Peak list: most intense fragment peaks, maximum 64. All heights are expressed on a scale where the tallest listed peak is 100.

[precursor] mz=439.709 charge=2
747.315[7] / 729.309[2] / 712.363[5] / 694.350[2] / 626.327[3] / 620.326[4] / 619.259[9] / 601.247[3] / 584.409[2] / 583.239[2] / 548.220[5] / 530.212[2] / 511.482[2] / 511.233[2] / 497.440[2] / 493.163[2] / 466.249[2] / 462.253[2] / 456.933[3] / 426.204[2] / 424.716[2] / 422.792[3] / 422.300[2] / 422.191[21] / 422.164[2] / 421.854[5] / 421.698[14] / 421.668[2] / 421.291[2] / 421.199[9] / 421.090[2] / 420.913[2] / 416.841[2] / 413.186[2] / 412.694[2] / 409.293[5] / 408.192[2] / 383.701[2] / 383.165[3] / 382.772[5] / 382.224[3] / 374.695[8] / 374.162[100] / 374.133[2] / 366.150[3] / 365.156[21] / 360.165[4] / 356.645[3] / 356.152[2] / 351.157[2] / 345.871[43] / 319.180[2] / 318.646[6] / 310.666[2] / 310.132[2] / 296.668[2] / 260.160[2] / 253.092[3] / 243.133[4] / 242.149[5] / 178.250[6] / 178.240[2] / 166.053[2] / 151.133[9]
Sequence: DHHGTAQL 0.99
Chemical formula: C36H55N13O13
Monoisotopic mass: 877.4042 Da
Cleavages seen: 4 of 7
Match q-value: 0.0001
Source protein: Integrator complex subunit 3 (INTS3, Q68E01)
Species: Homo sapiens
Observed mass: 877.403 Da
Stretches of unproven order: D1-H2, H3-T5
Interpreted peaks: y2-H2O 242.149 | y2-NH3 243.133 | b2 253.092 | y2 260.160 | b6^2+ 310.132 | b7-H2O^2+ 365.156 | b7^2+ 374.162 | b5-H2O 530.212 | b5 548.220 | b6-H2O 601.247 | b6 619.259 | y6 626.327 | b7-H2O 729.309 | b7 747.315

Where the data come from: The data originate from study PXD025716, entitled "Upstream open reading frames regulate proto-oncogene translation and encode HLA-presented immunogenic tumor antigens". The sample material stems from Homo sapiens. Conditions of this sample: material: CD34-enriched hematopoietic progenitor cells from mobilized blood; clinical group: benign (no hematological malignancy); extract: HLA class I peptides (W6/32 immunoaffinity); method: nano-LC-MS/MS, Orbitrap Fusion Lumos, CID, positive. The peptides were analyzed without enzymatic digestion. These are CID spectra.